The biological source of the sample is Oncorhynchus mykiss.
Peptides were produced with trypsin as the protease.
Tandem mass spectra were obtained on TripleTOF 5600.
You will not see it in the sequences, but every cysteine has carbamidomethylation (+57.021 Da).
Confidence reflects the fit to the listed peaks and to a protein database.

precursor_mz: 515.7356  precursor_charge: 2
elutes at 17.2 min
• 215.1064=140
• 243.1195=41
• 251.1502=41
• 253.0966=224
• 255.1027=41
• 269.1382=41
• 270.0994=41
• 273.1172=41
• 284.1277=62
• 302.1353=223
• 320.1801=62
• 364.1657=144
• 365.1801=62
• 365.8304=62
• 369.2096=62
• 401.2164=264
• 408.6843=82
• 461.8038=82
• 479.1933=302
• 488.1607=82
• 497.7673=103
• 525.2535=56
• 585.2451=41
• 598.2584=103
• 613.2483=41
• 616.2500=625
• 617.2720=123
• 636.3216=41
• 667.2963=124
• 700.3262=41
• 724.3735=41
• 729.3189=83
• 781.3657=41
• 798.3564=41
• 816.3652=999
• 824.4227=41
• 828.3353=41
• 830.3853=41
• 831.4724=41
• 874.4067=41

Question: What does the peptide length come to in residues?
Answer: Residues: 9.

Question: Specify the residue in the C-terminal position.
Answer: Lysine, i.e. K.

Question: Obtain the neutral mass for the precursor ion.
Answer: With 1.00728 as the proton mass, (m/z − 1.00728) × 2 = 1029.457 Da.

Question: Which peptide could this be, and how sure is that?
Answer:
* DVSIHDCGK	99%

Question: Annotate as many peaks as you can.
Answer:
215.11 → b2
251.15 → internal-IH
284.13 → b3-H2O
302.14 → b3
364.17 → y3
408.68 → y7^2
479.19 → y4
616.25 → y5
667.30 → b6
798.36 → y7-H2O
816.37 → y7

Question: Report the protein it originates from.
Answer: Peptidyl-prolyl cis-trans isomerase (ppib, A0A060VUI9), residues 196 to 204.

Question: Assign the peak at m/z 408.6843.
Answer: At m/z 408.6843 the ion is y7^2, which denotes the last 7 residues (SIHDCGK), charge 2+.

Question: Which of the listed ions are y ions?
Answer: y3, y4, y5 and y7.

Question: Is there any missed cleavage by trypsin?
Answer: None present.